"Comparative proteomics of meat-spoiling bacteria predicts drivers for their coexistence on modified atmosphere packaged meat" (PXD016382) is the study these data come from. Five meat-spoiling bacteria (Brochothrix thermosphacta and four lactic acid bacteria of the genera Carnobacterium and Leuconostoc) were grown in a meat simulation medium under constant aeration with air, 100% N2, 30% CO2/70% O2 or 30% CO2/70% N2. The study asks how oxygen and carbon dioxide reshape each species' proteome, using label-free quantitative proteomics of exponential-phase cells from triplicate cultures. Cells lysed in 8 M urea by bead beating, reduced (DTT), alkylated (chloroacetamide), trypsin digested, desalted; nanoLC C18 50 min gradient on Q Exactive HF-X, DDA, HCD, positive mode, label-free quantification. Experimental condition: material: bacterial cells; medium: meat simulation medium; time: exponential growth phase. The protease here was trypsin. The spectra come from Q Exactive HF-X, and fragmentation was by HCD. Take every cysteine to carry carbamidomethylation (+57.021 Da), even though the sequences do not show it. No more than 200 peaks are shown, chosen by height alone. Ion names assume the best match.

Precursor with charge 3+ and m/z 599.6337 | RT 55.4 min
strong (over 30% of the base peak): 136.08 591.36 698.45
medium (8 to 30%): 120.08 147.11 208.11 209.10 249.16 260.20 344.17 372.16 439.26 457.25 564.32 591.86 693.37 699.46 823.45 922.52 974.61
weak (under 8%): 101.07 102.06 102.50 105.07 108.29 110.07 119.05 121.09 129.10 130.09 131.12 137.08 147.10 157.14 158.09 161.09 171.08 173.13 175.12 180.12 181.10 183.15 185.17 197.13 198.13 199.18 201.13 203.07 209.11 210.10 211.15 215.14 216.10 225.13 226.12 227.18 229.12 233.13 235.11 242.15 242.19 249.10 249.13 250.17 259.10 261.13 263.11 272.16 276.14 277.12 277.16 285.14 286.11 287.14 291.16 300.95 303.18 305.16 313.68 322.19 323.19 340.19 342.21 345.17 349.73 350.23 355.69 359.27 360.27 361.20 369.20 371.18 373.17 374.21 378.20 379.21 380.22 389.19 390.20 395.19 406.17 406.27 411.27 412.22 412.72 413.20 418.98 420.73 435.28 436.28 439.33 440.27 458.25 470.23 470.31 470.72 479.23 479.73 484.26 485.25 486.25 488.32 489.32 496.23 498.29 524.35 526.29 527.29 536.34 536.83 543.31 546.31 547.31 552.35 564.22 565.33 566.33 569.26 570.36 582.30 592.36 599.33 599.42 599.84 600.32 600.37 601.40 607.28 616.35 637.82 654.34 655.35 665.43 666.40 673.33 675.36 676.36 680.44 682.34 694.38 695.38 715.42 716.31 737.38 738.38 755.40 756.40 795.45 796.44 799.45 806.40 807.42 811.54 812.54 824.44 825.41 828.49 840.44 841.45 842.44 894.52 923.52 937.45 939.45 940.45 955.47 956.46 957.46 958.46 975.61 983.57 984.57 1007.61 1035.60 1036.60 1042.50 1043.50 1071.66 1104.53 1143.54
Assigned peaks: 175.12 (y1+ +R); 322.19 (y2+ +F); 435.28 (y3+ +L); 564.32 (y4+ +E); 693.37 (y5+ +E); 840.44 (y6+ +F); 420.73 (y6++); 955.47 (y7+ +D); 1042.50 (y8+ +S); 1143.54 (y9+ +T); 242.15 (b2+ +LQ); 379.21 (b3+ +H); 526.29 (b4+ +F); 654.34 (b5+ +Q); 755.40 (b6+ +T); 378.20 (b6++); 957.46 (b8+ +SD); 479.23 (b8++); 1104.53 (b9+ +F); 158.09 (y1-NH3+); 305.16 (y2-NH3+); 546.31 (y4-H2O+); 675.36 (y5-H2O+); 937.45 (y7-H2O+); 225.13 (b2-NH3+); 361.20 (b3-H2O+); 737.38 (b6-H2O+); 369.20 (b6-H2O++); 825.41 (b7-NH3+); 413.20 (b7-NH3++); 939.45 (b8-H2O+); 470.23 (b8-H2O++); 470.72 (b8-NH3++); 498.29 (a4+); 101.07 (imm(Q)); 102.06 (imm(E)); 110.07 (imm(H)); 120.08 (imm(F)); 121.09 (imm(F) isotope); 323.19 (y2+ isotope); 380.22 (b3+ isotope); 436.28 (y3+ isotope); 479.73 (b8++ isotope); 527.29 (b4+ isotope); 565.33 (y4+ isotope); 566.33 (y4+ 2nd isotope); 655.35 (b5+ isotope); 676.36 (y5-H2O+ isotope); 756.40 (b6+ isotope); 841.45 (y6+ isotope); 940.45 (b8-H2O+ isotope); 956.46 (y7+ isotope); 958.46 (b8+ isotope); 1043.50 (y8+ isotope)
Best hit: LQHFQTSDFEELFR, probability 0.90
Modified residues: none
Theoretical neutral mass: 1795.8529 Da
Error: +14.6 ppm
Cleavages seen: 12 of 13
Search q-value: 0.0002
Source protein: Pyruvate, phosphate dikinase (ppdK, A0A2X0QBX0)
Protein positions: 593-606
Taxon: Brochothrix thermosphacta
Observed mass: 1795.879 Da
Order taken from the database: L1-Q2